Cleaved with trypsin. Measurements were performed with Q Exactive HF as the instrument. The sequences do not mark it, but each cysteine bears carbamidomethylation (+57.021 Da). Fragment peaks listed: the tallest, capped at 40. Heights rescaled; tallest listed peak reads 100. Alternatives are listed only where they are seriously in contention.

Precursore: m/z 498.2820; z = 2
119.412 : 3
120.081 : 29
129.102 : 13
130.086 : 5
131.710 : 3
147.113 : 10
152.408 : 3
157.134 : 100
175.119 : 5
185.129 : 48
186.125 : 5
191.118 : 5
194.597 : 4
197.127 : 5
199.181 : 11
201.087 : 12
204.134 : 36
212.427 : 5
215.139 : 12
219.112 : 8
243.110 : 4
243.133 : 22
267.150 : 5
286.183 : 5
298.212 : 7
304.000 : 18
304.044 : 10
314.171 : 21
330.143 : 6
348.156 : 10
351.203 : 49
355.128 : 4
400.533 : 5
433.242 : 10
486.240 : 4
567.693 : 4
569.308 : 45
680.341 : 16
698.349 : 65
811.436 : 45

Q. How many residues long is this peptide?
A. 9 residues.

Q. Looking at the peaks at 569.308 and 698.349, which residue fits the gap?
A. Gap 129.041: glutamate (E), residue mass 129.043.

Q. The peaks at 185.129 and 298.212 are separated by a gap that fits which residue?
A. Delta = 113.083; match: leucine or isoleucine (L/I) (residue mass 113.084).

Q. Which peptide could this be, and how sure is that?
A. ALIEAFFGK - high

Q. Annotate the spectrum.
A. 157.134 = a(2), 698.349 = y(6), 351.203 = y(3), 185.129 = b(2), 569.308 = y(5), 811.436 = y(7), 204.134 = y(2), 120.081 = immonium F, 243.133 = int(IE), 314.171 = int(IEA), 680.341 = y(6)-H2O, 129.102 = y(1)-H2O, 215.139 = int(IE-CO), 201.087 = int(EA), 348.156 = int(EAF), 147.113 = y(1), 219.112 = int(AF), 298.212 = b(3), 330.143 = int(EAF-H2O), 186.125 = y(2)-H2O, 191.118 = int(AF-CO), 130.086 = y(1)-NH3

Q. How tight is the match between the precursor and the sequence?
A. The calculated m/z comes out at 498.2817, for an error of +0.7 ppm.

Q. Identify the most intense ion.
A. m/z 157.134 is assigned as a(2), that is, the first 2 residues (AL), charge 1+, minus CO.

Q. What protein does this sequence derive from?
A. Oligopeptide ABC transporter (HCBAA847_0867, A0AAI8MLW2), residues 519 to 527.

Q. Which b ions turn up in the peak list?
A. b2 and b3.